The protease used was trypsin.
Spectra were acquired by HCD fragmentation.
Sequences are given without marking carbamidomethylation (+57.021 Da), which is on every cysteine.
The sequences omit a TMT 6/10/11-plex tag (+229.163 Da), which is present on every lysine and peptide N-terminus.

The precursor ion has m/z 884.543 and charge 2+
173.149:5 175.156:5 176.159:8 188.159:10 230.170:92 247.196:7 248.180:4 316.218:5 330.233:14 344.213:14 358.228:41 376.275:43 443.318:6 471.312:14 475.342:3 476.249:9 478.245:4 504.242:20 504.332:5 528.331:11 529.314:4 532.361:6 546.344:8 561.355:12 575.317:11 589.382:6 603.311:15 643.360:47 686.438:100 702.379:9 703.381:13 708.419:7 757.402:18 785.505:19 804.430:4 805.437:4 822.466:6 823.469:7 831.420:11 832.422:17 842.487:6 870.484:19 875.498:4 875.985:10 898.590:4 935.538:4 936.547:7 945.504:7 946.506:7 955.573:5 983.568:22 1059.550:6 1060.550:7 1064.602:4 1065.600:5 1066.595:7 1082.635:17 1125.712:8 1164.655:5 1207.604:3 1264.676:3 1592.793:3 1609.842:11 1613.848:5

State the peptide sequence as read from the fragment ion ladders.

The precursor, m/z 884.543 with charge state 2+, has neutral mass 1767.071 Da.

With water plus a proton (19.018) as the starting point, the y ladder from the C-terminus reads:
y1 376.275: +357.257 = K(+229.16)
y2 475.342: +99.067 = V
y3 532.361: +57.019 = G
y4 589.382: +57.021 = G
y5 686.438: +97.056 = P
y6 785.505: +99.067 = V
y7 898.590: +113.085 = L/I
y9 1125.712: +227.122 = maybe A + R, or L/I + N, or Q + V; order not shown
Intact peptide (MH+) less the final y ion: 642.37 = residues left unassigned

b-ion series, N-terminus onward, starting at 1.007 (a proton):
b1 358.228: +357.221 = Q with the terminal +229.16
b2 471.312: +113.084 = L/I
b3 528.331: +57.019 = G
b4 643.360: +115.029 = D
b5 757.402: +114.042 = N
b6 870.484: +113.082 = L/I
b7 983.568: +113.084 = L/I
b8 1082.635: +99.067 = V

Calculated mass 1767.066 Da; matched peptide QIGDNLIVPGGVK. Caveat: nothing in these steps tells L from I.

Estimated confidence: 0.99
Peak annotations: 686.438 -> y5; 230.170 -> intact tag; 643.360 -> b4; 376.275 -> y1; 358.228 -> b1; 983.568 -> b7; 785.505 -> y6; 870.484 -> b6; 757.402 -> b5; 1082.635 -> b8; 471.312 -> b2; 330.233 -> a1; 528.331 -> b3; 1125.712 -> y9; 1066.595 -> b8-NH3 iso1; 842.487 -> a6; 443.318 -> a2; 532.361 -> y3; 589.382 -> y4; 1065.600 -> b8-NH3; 955.573 -> a7; 898.590 -> y7; 475.342 -> y2